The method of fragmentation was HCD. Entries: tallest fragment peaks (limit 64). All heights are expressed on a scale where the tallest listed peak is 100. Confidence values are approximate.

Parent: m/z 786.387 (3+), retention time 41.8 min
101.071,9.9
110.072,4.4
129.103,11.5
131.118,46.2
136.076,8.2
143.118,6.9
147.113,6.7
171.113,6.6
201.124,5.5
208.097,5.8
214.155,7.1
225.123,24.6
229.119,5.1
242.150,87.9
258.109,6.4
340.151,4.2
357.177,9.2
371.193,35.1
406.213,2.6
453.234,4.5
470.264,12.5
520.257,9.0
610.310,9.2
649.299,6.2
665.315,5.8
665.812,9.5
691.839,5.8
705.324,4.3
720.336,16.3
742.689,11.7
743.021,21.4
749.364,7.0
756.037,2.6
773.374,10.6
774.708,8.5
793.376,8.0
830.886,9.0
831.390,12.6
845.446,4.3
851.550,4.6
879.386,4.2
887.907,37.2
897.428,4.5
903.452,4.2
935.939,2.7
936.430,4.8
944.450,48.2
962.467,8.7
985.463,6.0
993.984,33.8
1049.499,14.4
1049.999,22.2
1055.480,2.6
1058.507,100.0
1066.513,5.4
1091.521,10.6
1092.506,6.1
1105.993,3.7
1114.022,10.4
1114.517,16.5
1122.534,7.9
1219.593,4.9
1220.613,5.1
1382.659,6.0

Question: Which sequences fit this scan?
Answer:
#1 LQEVLNDYYKEKAEN(deam)C(cam)VKL (90%)

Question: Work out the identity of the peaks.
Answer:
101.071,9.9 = n/a
110.072,4.4 = n/a
129.103,11.5 = n/a
131.118,46.2 = n/a
136.076,8.2 = immonium Y
143.118,6.9 = n/a
147.113,6.7 = n/a
171.113,6.6 = n/a
201.124,5.5 = n/a
208.097,5.8 = n/a
214.155,7.1 = a2
225.123,24.6 = b2-NH3
229.119,5.1 = n/a
242.150,87.9 = b2
258.109,6.4 = n/a
340.151,4.2 = n/a
357.177,9.2 = n/a
371.193,35.1 = b3
406.213,2.6 = n/a
453.234,4.5 = b4-NH3
470.264,12.5 = b4
520.257,9.0 = n/a
610.310,9.2 = y10++
649.299,6.2 = n/a
665.315,5.8 = n/a
665.812,9.5 = n/a
691.839,5.8 = y11++
705.324,4.3 = n/a
720.336,16.3 = n/a
742.689,11.7 = n/a
743.021,21.4 = n/a
749.364,7.0 = n/a
756.037,2.6 = n/a
773.374,10.6 = y12++
774.708,8.5 = n/a
793.376,8.0 = n/a
830.886,9.0 = y13++
831.390,12.6 = y13++ 13C
845.446,4.3 = n/a
851.550,4.6 = n/a
879.386,4.2 = y14-NH3++
887.907,37.2 = y14++
897.428,4.5 = n/a
903.452,4.2 = n/a
935.939,2.7 = y15-NH3++
936.430,4.8 = n/a
944.450,48.2 = y15++
962.467,8.7 = n/a
985.463,6.0 = y16-NH3++
993.984,33.8 = y16++
1049.499,14.4 = b17++
1049.999,22.2 = y17-NH3++
1055.480,2.6 = n/a
1058.507,100.0 = y17++
1066.513,5.4 = n/a
1091.521,10.6 = y9
1092.506,6.1 = n/a
1105.993,3.7 = n/a
1114.022,10.4 = y18-NH3++
1114.517,16.5 = y18-NH3++ 13C
1122.534,7.9 = y18++
1219.593,4.9 = n/a
1220.613,5.1 = n/a
1382.659,6.0 = y11

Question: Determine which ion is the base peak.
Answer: The peak at m/z 1058.507 is y17++: the last 17 residues (EVLNDYYKEKAENCVKL), charge 2+.

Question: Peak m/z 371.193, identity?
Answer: m/z 371.193 is b3: the first 3 residues (LQE), charge 1+.